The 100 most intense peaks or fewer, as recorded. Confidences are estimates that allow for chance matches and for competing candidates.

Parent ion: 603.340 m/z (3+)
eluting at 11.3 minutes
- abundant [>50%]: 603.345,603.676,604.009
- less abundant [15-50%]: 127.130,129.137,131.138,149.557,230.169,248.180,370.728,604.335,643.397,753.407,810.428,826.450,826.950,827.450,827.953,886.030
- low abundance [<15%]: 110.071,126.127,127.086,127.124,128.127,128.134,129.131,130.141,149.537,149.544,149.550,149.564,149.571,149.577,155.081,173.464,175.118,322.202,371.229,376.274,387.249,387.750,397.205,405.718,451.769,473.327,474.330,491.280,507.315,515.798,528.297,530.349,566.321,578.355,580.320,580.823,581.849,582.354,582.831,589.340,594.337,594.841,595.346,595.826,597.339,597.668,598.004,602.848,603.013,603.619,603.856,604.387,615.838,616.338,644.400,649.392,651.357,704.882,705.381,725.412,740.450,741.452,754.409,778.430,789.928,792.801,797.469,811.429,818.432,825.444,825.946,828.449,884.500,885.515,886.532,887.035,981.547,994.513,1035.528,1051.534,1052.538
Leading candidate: (tmt)-K(tmt)ADEQEAAMK(tmt)
Estimated confidence: 0.90
Modified residues: a TMT 6/10/11-plex tag on the N-terminus, a TMT 6/10/11-plex tag on K1 and a TMT 6/10/11-plex tag on K10; Molecular formula: C69[13C]12H137N16[15N]3O24S; Share of listed intensity explained: 48%; Backbone bonds with an ion: 7 of 9; Protein: Gpi-anchor transamidase-like protein (CTHT_0035330, G0S6R5); Taxon: Chaetomium thermophilum; Observed mass: 1806.998 Da
Fragment ions: 376.274: y1; 507.315: y2; 578.355: y3; 649.392: y4; 778.430: y5; 1035.528: y7; 387.249: b3(2+); 451.769: b4(2+); 515.798: b5(2+); 580.320: b6(2+); 615.838: b7(2+); 651.357: b8(2+); 597.339: parent-H2O(3+); 597.668: parent-NH3(3+); 603.345: parent(3+); 230.169: tag ion; 126.127: reporter; 127.124: reporter; 127.130: reporter; 128.127: reporter; 128.134: reporter; 129.131: reporter; 129.137: reporter; 130.141: reporter; 131.138: reporter; 387.750: b3(2+) iso1; 580.823: b6(2+) iso1; 598.004: parent-NH3(3+) iso1; 603.676: parent(3+) iso1; 604.009: parent(3+) iso2; 616.338: b7(2+) iso1

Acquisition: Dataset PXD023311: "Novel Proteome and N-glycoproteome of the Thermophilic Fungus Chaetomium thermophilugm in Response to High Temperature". Biological source: Thermochaetoides thermophila. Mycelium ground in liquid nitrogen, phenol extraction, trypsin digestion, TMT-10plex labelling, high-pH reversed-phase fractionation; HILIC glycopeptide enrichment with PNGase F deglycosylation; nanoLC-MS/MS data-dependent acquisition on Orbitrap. Sample conditions: strain: CGMCC 3.17990; material: mycelium; medium: CCM medium; time: 3 days growth; temperature: 30, 50 and 55 °C mixed in one TMT set; fraction: 9. The enzyme used for digestion was trypsin. Spectra were recorded on Q Exactive Plus using HCD fragmentation.